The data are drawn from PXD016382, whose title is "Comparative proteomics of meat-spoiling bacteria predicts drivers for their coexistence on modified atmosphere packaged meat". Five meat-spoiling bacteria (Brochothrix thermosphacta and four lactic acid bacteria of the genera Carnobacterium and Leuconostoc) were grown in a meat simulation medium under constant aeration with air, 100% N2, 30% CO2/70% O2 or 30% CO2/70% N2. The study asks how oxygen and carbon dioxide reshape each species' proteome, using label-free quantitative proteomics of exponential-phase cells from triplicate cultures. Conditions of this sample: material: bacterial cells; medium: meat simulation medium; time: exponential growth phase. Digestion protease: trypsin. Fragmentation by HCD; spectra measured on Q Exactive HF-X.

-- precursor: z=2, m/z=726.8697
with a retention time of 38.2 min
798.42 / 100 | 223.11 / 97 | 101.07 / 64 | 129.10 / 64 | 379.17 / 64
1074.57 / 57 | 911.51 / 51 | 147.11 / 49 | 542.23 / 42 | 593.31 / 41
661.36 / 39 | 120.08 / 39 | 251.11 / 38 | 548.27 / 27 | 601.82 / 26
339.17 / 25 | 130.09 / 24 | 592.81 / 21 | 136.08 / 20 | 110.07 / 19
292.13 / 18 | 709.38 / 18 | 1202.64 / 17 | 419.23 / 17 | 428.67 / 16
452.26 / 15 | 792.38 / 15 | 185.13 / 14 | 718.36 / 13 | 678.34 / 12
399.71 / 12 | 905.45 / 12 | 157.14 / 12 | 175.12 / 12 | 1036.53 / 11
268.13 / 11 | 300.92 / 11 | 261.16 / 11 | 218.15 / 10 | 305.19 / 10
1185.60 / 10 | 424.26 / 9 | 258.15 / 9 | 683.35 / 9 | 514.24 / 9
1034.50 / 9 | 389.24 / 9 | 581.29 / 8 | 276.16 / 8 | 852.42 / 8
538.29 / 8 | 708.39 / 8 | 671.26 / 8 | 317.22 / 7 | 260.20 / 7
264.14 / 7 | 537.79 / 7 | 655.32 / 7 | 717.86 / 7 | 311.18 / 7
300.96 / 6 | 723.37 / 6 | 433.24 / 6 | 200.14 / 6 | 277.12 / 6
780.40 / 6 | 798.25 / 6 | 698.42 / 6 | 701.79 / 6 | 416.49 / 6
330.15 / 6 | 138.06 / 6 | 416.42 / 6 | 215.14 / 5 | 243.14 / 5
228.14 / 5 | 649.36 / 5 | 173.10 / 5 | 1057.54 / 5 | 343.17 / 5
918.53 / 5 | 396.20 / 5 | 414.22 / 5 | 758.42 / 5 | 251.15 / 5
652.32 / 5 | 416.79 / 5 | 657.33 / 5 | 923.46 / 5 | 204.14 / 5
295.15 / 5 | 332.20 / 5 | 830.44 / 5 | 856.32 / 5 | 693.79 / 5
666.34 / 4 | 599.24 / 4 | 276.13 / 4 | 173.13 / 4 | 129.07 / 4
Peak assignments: 147.11 = y1 +K, 218.15 = y2 +A, 305.19 = y3 +S, 419.23 = y4 +N, 548.27 = y5 +E, 661.36 = y6 +L, 798.42 = y7 +H, 399.71 = y7(2+), 911.51 = y8 +I, 1074.57 = y9 +Y, 537.79 = y9(2+), 1202.64 = y10 +Q, 601.82 = y10(2+), 683.35 = y11(2+) +Y, 251.11 = b2 +SY, 379.17 = b3 +Q, 542.23 = b4 +Y, 655.32 = b5 +I, 792.38 = b6 +H, 905.45 = b7 +L, 1034.50 = b8 +E, 129.10 = y1-H2O, 130.09 = y1-NH3, 200.14 = y2-H2O, 780.40 = y7-H2O, 1057.54 = y9-NH3, 1185.60 = y10-NH3, 592.81 = y10-H2O(2+), 593.31 = y10-NH3(2+), 223.11 = a2, 514.24 = a4, 717.86 = prec-H2O(2+), 718.36 = prec-NH3(2+), 215.14 = internal LE-CO, 243.14 = internal LE, 251.15 = internal IH, 264.14 = internal YQ-CO, 292.13 = internal YQ, 414.22 = internal YIH, 101.07 = immonium Q, 110.07 = immonium H, 136.08 = immonium Y, 538.29 = y9(2+) 13C
Likeliest peptide: SYQYIHLENSAK
Certainty: confident, 99%
Molecular formula: C65H97N17O21
Calculated monoisotopic mass: 1451.7045 Da
Backbone bonds with an ion: 11 of 11
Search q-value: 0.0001
Neutral mass: 1451.725 Da
Order taken from the database: none